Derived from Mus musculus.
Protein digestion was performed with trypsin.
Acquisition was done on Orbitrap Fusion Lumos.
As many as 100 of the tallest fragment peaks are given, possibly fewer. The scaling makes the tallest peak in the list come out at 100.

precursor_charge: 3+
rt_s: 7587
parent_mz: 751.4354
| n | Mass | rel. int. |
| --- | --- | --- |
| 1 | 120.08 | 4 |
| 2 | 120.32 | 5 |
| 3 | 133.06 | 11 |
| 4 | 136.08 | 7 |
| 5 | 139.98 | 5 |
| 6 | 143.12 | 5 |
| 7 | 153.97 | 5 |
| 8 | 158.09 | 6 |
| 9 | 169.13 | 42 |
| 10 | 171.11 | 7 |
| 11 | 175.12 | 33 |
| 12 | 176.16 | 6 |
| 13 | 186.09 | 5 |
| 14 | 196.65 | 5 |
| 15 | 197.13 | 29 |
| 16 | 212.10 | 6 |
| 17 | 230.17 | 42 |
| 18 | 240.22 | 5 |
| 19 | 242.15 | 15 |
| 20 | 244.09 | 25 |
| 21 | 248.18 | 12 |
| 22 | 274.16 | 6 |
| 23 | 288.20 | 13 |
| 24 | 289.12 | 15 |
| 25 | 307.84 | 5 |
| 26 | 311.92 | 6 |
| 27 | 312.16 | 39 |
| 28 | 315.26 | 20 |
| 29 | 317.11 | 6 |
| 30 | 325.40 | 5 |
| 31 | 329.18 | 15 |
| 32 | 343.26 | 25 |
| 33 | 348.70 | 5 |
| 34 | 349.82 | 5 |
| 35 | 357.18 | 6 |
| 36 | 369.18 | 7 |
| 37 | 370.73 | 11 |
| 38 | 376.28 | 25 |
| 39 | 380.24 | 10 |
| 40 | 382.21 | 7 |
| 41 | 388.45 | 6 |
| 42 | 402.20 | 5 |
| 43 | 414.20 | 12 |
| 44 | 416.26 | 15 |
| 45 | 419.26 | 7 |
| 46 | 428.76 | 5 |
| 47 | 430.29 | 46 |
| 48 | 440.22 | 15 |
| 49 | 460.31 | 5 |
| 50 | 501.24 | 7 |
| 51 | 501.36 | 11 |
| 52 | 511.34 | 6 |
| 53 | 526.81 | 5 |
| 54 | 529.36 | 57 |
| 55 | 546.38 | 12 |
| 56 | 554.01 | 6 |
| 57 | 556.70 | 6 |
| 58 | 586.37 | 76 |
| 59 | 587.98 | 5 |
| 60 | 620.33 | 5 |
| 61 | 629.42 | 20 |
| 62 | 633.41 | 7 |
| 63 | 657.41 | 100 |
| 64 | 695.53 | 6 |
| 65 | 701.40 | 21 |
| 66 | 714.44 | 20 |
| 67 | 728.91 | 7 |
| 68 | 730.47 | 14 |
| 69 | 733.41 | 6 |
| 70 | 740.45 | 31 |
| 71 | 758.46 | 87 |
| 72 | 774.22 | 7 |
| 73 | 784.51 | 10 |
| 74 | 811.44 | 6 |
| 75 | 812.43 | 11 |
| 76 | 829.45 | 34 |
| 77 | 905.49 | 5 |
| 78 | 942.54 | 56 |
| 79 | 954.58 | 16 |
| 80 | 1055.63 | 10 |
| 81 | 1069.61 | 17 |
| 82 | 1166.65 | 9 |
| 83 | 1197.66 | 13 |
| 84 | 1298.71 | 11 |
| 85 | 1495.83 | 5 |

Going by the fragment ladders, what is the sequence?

The precursor has m/z 751.4354 and charge 3+, which gives a neutral mass of 2251.284 Da.

For the y series, read from the C-terminus and start from water plus a proton (19.018):
y1 175.12: +156.10 = R
y2 288.20: +113.08 = L/I
y3 416.26: +128.06 = Q
y5 586.37: +170.11 = a gap that fits A + V, or G + L/I (order open)
y6 701.40: +115.03 = D
y7 829.45: +128.05 = Q
y8 942.54: +113.09 = L/I
y9 1055.63: +113.09 = L/I
y11 1298.71: +243.08 = a gap that fits D + Q, or E + N (order open)
Final y -> MH+: 953.58 = an open gap

Here is the b series, read from the N-terminus and starting from a proton (1.007):
b1 343.26: +342.25 = L/I with the terminal +229.16
b2 430.29: +87.03 = S
b3 529.36: +99.07 = V
b4 657.41: +128.05 = Q
b5 758.46: +101.05 = T
b7 954.58: +196.12 = a gap that fits P + V (order open)
b8 1069.61: +115.03 = D
b9 1197.66: +128.05 = Q

Together the steps give [+229.1629]-LSVQT<196.12>DQLLQD<170.11>QLR, with each open stretch written as its mass. Any L could be I.

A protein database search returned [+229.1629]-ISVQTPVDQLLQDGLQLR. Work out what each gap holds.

Gap 196.12 -> PV (196.121)
Gap 170.11 -> GL (170.106)
Calculated mass 2251.274 Da; observed 2251.284 Da.

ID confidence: 0.98
Assigned peaks: 143.12 -> GL-CO internal, 158.09 -> y1-NH3+, 169.13 -> PV-CO internal, 171.11 -> GL internal, 175.12 -> y1+, 197.13 -> PV internal, 230.17 -> whole tag, 242.15 -> QL internal, 244.09 -> DQ internal, 288.20 -> y2+, 312.16 -> PVD internal, 315.26 -> a1+, 329.18 -> VQT internal, 343.26 -> b1+, 357.18 -> DQL internal, 414.20 -> LQDG internal, 416.26 -> y3+, 430.29 -> b2+, 440.22 -> PVDQ internal, 501.36 -> a3+, 511.34 -> b3-H2O+, 529.36 -> b3+, 586.37 -> y5+, 629.42 -> a4+, 657.41 -> b4+, 701.40 -> y6+, 730.47 -> a5+, 740.45 -> b5-H2O+, 758.46 -> b5+, 811.44 -> y7-H2O+, 812.43 -> y7-NH3+, 829.45 -> y7+, 942.54 -> y8+, 954.58 -> b7+, 1055.63 -> y9+, 1069.61 -> b8+, 1166.65 -> y10-NH3+, 1197.66 -> b9+, 1298.71 -> y11+